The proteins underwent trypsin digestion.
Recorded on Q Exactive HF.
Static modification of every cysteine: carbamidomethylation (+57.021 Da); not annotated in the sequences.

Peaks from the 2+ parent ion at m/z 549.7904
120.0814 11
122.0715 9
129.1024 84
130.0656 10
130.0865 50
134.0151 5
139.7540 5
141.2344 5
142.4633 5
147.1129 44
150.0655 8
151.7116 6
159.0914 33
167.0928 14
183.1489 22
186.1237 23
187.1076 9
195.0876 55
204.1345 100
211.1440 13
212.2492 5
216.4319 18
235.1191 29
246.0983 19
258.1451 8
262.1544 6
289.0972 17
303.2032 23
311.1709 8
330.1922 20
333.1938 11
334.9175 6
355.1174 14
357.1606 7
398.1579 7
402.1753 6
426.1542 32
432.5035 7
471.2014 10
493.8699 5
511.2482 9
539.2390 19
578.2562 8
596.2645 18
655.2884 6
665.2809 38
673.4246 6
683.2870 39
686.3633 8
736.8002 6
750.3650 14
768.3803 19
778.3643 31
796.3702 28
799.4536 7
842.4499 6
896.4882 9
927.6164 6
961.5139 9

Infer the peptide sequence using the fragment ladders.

The 2+ precursor ion, m/z 549.7904, has neutral mass 1097.566 Da.

The y ions, taken from the C-terminus, build up from water plus a proton (19.018):
y1 147.1129: +128.0951 = K
y2 204.1345: +57.0216 = G
y3 303.2032: +99.0687 = V
y(n) 673.4246: +370.2214 = an unresolved gap
y(n) 961.5139: +288.0893 = tentatively C(+57.02) + Q, order unknown
Whole peptide (MH+) minus the last y ion: 137.06 = H

Start at 1.007 (a proton) and follow the b series from the N-terminus:
b2 195.0876: +194.0803 = tentatively G + H, order unknown
b3 355.1174: +160.0298 = C(+57.02)
b4 426.1542: +71.0368 = A
b5 539.2390: +113.0848 = L/I
b6 596.2645: +57.0255 = G
b7 683.2870: +87.0225 = S
b8 796.3702: +113.0832 = L/I
Beyond the last b ion, up to the whole peptide (MH+, less water): 284.19 = tentatively K + R, order unknown

Across the two ladders, b 195.0876 to the complement of y 961.5139: 57.02 = G

The assignment is HGCALGSLVGK, and calculation gives its mass as 1097.565 Da. Caveat: nothing in these steps tells L from I.

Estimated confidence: very high, 99%
Labelled peaks:
129.1024 → y1-H2O
130.0865 → y1-NH3
147.1129 → y1
167.0928 → a2
186.1237 → y2-H2O
187.1076 → y2-NH3
195.0876 → b2
204.1345 → y2
258.1451 → internal LGS
289.0972 → internal GCA
303.2032 → y3
355.1174 → b3
398.1579 → a4
426.1542 → b4
511.2482 → a5
539.2390 → b5
578.2562 → b6-H2O
596.2645 → b6
665.2809 → b7-H2O
673.4246 → y7
683.2870 → b7
768.3803 → a8
778.3643 → b8-H2O
796.3702 → b8
961.5139 → y10